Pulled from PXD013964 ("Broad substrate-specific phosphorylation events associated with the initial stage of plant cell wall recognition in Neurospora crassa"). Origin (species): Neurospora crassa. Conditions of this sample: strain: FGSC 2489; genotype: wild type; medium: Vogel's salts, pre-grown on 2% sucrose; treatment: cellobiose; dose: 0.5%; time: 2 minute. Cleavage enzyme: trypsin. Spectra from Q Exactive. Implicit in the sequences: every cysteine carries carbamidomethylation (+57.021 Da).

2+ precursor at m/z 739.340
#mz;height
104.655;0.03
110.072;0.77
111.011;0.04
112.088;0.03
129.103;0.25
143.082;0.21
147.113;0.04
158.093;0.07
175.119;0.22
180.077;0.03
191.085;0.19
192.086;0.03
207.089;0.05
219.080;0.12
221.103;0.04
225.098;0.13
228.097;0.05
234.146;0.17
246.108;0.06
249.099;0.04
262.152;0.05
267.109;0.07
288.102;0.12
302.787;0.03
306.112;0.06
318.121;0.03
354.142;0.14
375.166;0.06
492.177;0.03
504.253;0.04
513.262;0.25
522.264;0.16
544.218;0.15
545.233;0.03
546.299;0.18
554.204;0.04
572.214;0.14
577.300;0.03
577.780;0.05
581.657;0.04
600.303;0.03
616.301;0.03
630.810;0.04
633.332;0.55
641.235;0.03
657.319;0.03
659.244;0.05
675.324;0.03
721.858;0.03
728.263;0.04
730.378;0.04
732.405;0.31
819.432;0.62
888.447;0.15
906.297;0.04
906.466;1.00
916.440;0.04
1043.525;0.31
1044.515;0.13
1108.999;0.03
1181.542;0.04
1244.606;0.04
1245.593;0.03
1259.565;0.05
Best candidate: SMSEHSSVSGGGLSR
Chance of being right: 99%
Competing matches: none in contention
Chemical formula: C57H96N20O24S; Bond coverage: 10 of 14; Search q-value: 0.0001; Source protein: Protein YOP1 (NCU05521, V5ILG0); Residues: 309-323; Neutral mass: 1476.665 Da; Order not shown by the fragments: S1-M2, G10-L13
Fragment matches:
ion	m/z
immonium H	110.072
immonium R-NH3	112.088
y1-NH3	158.093
y1	175.119
a2	191.085
a2 iso1	192.086
int. HS-H2O	207.089
b2	219.080
int. HS	225.098
int. EH-H2O	249.099
y2	262.152
int. EH	267.109
b3-H2O	288.102
b3	306.112
int. SEH	354.142
y11-H2O(2+)	513.262
y11(2+)	522.264
a5	544.218
y6	546.299
b5-H2O	554.204
b5	572.214
y12-H2O(2+)	577.780
y7-NH3	616.301
y7	633.332
b6-H2O	641.235
b6	659.244
b7-H2O	728.263
y8	732.405
y9	819.432
y10-H2O	888.447
y10	906.466
y11	1043.525